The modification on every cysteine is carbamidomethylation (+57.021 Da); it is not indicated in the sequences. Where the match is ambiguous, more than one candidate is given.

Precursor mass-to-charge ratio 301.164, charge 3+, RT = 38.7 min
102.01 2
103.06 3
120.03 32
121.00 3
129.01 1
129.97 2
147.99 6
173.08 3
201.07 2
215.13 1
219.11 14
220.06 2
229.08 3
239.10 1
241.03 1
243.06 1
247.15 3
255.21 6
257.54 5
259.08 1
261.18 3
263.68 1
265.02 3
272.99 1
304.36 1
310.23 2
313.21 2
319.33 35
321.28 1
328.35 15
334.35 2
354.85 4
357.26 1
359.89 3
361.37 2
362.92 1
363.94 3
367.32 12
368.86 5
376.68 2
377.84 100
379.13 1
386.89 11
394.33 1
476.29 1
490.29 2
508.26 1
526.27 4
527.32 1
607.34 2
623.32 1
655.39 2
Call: FVEKHLE (very strong)
Modified residues: none
Share of listed intensity explained: 69%
Backbone bonds with an ion: 4 of 6
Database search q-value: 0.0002
Protein's organism: Schizosaccharomyces pombe
Observed mass: 900.470 Da
Residues the ladder does not order: F1-V2, K4-H5
Interpreted peaks: 147.99 y1 +E | 261.18 y2 +L | 526.27 y4 +KH | 328.35 y5^2 +E | 247.15 b2 +FV | 129.97 y1-H2O | 319.33 y5-H2O^2 | 229.08 b2-H2O | 219.11 a2 | 377.84 y6^2 or b6^2 | 120.03 Imm-F | 527.32 y4 13C

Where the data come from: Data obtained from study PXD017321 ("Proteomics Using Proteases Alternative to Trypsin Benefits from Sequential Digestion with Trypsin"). Species of origin: Schizosaccharomyces pombe OY26. Sample conditions: strain: oy26; material: whole cell lysate; extract: in-gel digest with GluC. Digest: Glu-C. Instrument and fragmentation method: LTQ Orbitrap Elite, CID. Expect fragment mass errors of up to 0.5 m/z.